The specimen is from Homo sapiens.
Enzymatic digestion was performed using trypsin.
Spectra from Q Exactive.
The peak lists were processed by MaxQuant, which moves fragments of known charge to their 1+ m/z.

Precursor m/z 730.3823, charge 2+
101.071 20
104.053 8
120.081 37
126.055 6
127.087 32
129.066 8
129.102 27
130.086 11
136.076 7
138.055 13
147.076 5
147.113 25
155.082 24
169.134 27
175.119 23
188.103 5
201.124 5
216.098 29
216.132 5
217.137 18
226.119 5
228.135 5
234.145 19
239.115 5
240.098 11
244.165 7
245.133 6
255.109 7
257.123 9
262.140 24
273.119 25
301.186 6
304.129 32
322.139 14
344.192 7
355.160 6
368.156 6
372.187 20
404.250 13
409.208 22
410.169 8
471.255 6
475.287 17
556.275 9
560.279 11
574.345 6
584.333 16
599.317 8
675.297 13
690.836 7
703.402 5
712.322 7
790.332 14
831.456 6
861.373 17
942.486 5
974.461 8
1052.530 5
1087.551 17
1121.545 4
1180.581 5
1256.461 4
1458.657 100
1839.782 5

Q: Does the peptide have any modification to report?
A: No, nothing to report.

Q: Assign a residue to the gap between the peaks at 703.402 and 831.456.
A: The spacing comes out at 128.054. That corresponds to glutamine (Q), residue mass 128.059.

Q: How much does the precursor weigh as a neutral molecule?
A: Computed: 1458.750 Da. Method: (m/z − 1.00728) × 2.

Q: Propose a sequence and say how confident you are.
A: {"LMQQQQEVAGLSK": "confident"}

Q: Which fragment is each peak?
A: {"101.071": "imm. Q", "104.053": "imm. M", "129.102": "y1-H2O", "130.086": "y1-NH3", "147.113": "y1", "216.132": "y2-H2O", "217.137": "a2", "234.145": "y2", "245.133": "b2", "404.250": "y4", "471.255": "y9-H2O++", "475.287": "y5", "599.317": "y11-H2O++", "703.402": "y7", "831.456": "y8", "942.486": "y9-NH3"}